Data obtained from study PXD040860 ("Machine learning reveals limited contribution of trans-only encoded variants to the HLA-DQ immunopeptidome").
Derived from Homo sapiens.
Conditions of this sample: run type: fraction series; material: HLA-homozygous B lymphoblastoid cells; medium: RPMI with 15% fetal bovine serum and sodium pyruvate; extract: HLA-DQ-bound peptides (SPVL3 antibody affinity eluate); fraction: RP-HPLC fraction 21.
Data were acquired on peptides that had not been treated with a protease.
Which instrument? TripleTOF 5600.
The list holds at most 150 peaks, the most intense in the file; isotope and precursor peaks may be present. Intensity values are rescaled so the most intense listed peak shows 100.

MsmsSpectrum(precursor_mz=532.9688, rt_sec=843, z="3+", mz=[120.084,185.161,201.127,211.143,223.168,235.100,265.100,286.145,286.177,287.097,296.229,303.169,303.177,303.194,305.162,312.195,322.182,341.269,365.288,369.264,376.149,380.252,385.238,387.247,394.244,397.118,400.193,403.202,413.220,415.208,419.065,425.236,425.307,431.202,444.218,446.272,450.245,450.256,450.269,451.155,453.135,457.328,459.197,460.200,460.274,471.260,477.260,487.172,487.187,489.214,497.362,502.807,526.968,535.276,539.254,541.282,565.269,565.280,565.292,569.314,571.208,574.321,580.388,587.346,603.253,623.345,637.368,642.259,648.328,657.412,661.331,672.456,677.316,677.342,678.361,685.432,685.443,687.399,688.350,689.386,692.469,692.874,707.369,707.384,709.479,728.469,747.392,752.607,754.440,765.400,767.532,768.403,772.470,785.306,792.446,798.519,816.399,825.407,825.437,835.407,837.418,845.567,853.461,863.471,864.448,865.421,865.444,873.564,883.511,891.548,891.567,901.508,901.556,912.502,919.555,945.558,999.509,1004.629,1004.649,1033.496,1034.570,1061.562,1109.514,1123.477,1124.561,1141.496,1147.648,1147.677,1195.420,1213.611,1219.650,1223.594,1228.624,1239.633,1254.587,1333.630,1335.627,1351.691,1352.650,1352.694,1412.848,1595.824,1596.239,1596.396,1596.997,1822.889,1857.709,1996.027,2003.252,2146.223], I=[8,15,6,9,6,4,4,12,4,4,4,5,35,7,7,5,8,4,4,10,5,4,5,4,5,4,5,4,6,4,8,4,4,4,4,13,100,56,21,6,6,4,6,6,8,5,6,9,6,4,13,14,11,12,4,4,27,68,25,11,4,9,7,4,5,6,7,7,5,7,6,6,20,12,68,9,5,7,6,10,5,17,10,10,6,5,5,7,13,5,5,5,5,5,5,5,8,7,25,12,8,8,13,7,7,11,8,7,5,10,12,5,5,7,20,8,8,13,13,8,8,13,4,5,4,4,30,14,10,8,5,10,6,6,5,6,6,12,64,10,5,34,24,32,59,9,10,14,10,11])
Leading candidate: LVRKTSSFLDQRF
Conf.: 99%
Runners-up: none close
Formula: C72H117N21O20
Bond coverage: 10 of 12
Source protein: Endothelin-converting enzyme 1 (ECE1, P42892)
Protein positions: 398-410
Organism: Homo sapiens
Precursor neutral mass: 1595.885 Da
Order not fixed by the main ion series: L1-V2, R12-F13
Assignments:
120.08  immonium F
305.16  y2-NH3
322.18  y2
341.27  a3
369.26  b3
400.19  internal-DQR
413.22  y6++
450.25  y3
460.27  b8++
497.36  b4
526.97  parent-H2O+++
565.27  y4
574.32  b10++
580.39  b5-H2O
661.33  y5-NH3
678.36  y5
685.43  b6
692.87  y11++
772.47  b7
825.44  y6
891.55  a8
919.56  b8
999.51  y8
1147.65  b10
1228.62  y10